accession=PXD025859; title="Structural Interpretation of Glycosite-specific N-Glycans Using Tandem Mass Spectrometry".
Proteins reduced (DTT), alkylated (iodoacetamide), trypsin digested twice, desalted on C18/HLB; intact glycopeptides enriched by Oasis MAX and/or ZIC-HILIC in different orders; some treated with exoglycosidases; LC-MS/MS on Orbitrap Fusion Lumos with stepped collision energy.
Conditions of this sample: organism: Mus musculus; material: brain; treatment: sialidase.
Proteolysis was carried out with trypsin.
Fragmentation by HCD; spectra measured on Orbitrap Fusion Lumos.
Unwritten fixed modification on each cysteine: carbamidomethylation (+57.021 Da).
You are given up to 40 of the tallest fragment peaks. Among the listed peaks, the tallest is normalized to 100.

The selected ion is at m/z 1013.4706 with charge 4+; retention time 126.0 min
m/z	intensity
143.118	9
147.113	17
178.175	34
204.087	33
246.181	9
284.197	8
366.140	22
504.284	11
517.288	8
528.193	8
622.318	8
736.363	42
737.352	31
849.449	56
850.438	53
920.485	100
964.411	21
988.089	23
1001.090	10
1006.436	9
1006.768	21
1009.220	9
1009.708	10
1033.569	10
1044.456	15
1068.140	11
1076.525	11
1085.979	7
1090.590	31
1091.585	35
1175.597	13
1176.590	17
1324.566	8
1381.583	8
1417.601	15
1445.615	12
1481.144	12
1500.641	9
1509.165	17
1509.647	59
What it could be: {"GILGYTEDQVVSCDFN(deam)SNSHSSTFDAGAGIALNDNFVK": "speculative", "GILGYTEDQVVSCDFNSN(deam)SHSSTFDAGAGIALNDNFVK": "speculative", "GILGYTEDQVVSCDFNSNSHSSTFDAGAGIALNDNFVK selected as M+1": "speculative"}
Observed mass: 4049.853 Da
Fragment matches for the leading candidate:
143.118	9	a2
147.113	17	y1
178.175	34	?
204.087	33	?
246.181	9	y2
284.197	8	b3
366.140	22	?
504.284	11	b5
517.288	8	y9^2
528.193	8	?
622.318	8	y5
736.363	42	y6
737.352	31	?
849.449	56	y7
850.438	53	?
920.485	100	y8
964.411	21	?
988.089	23	?
1001.090	10	?
1006.436	9	?
1006.768	21	?
1009.220	9	?
1009.708	10	?
1033.569	10	y9
1044.456	15	?
1068.140	11	?
1076.525	11	b10
1085.979	7	?
1090.590	31	y10
1091.585	35	y10 M+1
1175.597	13	b11
1176.590	17	b11 M+1
1324.566	8	?
1381.583	8	b25^2
1417.601	15	?
1445.615	12	b27^2
1481.144	12	?
1500.641	9	b29-H2O^2
1509.165	17	?
1509.647	59	b29^2